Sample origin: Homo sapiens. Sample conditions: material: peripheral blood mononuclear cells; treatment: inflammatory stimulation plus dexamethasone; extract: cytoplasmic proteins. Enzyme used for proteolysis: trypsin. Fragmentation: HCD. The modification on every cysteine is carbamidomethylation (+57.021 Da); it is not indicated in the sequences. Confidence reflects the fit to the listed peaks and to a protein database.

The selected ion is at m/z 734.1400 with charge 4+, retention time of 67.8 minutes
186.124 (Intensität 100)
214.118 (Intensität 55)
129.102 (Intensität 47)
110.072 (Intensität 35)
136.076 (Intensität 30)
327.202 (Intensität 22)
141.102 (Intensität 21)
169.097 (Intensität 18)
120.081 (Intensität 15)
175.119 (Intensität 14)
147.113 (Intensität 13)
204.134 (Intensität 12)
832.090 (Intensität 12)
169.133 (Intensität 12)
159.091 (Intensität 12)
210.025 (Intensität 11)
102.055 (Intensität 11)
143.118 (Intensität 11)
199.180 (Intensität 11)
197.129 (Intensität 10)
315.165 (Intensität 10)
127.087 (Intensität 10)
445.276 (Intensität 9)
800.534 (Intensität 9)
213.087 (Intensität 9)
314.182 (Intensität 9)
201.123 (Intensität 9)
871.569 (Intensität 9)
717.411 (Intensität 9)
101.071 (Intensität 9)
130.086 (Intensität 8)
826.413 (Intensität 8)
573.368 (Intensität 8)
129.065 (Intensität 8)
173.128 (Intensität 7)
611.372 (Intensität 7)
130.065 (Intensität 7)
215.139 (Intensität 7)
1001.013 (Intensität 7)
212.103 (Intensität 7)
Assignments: 101.071 immonium Q, 110.072 immonium H, 129.102 y1-H2O, 130.086 y1-NH3, 136.076 immonium Y, 147.113 y1, 159.091 immonium W, 186.124 a2, 204.134 y2, 213.087 internal PD, 214.118 b2, 314.182 y3-H2O, 315.165 y3-NH3, 327.202 b3, 445.276 y4, 573.368 y5, 611.372 y11++, 717.411 y13++, 800.534 y7, 832.090 y22+++, 871.569 y8
Candidates, best first:
* NVIIWGNHSSTQYPDVNHAKVKLQGK	0.90
Chemical formula: C131H205N39O38 | Organism: Homo sapiens | Stretches of unproven order: N1-V2, W5-Y13, P14-D15, V16-H18, K20-V21, L23-Q24